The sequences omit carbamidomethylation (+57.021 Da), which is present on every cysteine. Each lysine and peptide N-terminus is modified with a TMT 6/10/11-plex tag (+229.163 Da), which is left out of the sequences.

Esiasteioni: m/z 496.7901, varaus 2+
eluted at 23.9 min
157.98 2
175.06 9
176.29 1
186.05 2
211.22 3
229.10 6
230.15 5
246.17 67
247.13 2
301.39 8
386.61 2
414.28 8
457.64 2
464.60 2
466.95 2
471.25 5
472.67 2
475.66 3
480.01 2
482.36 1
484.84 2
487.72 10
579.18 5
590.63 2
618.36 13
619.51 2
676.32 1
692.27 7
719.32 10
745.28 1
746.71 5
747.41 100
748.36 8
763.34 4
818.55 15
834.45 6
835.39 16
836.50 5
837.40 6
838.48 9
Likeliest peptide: ALGFEAR - near certain, 98%
Modifications: only the fixed ones
Molecular formula: C42[13C]4H74N11[15N]O12
Cleavages seen: 6 of 6
Source protein: Peptide-N(4)-(N-acetyl-beta-glucosaminyl)asparagine amidase (Ngly1, Q9JI78)
Organism: Mus musculus
Neutral mass: 991.566 Da
Stretches of unproven order: none
Fragment matches: [(157.98, "y1-NH3"), (175.06, "y1"), (229.10, "y2-NH3"), (246.17, "y2"), (414.28, "b2"), (471.25, "b3"), (487.72, "p-H2O²⁺"), (579.18, "y5"), (618.36, "b4"), (619.51, "b4 iso1"), (692.27, "y6"), (719.32, "a5"), (747.41, "b5"), (748.36, "b5 iso1"), (818.55, "b6")]

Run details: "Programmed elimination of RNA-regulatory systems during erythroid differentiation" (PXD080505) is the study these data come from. Organisms in this study: Homo sapiens and Mus musculus. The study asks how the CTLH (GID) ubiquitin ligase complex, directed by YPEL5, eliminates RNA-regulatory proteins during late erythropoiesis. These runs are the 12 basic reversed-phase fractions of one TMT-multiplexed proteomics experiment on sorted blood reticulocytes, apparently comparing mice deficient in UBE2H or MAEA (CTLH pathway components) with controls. Conditions of this sample: material: sorted blood reticulocytes; method: TMT multiplexed, SPS-MS3 with FAIMS; fraction: BPRP fraction 07. Protease for the digest: trypsin. Fragmented by CID. Expect fragment mass errors of up to 0.5 m/z.